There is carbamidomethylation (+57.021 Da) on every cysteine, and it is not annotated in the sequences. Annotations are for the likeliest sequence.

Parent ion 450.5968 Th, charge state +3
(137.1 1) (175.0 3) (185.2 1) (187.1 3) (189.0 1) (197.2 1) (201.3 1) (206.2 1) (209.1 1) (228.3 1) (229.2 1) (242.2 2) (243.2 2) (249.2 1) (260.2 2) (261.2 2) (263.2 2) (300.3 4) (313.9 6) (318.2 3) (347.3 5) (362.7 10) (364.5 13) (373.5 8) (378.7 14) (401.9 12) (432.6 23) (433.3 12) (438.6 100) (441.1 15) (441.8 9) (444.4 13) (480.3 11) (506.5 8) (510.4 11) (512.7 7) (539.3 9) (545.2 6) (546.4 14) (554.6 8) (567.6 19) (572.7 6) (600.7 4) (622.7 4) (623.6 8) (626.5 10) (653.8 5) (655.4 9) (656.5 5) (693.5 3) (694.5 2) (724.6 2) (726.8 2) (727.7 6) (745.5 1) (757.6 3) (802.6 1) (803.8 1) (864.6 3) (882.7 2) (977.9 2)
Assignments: y(6)++ at 313.9, b(6)++ at 362.7, y(7)++ at 364.5, b(8)++ at 441.8, b(4)+ at 510.4, y(5)+ at 539.3, b(5)+ at 623.6, y(6)+ at 626.5, b(6)+ at 724.6, y(7)+ at 727.7, b(8)-H2O+ at 864.6
Best hit: R[Label:13C(6)15N(4)]VDELTSALISK[Label:13C(6)15N(2)], confident
PTMs: a heavy SILAC label on R1 and a heavy SILAC label on K12
Elemental formula: C45[13C]12H102N10[15N]6O20
Calculated monoisotopic mass: 1348.7681 Da
Explained intensity: 19%
Bond coverage: 5 of 11
Protein match: DEAD-box ATP-dependent RNA helicase CshA (cshA, Q99SH6)
Species: Staphylococcus aureus

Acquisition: The sample was sourced from Staphylococcus aureus subsp. aureus str. Newman. Sample details: strain: Newman; material: cells; medium: chemically defined medium without methionine; treatment: methionine addition after methionine deprivation; dose: 10 mM methionine. Digestion enzyme: trypsin. Fragments were measured at unit resolution, so match them within 0.5 m/z.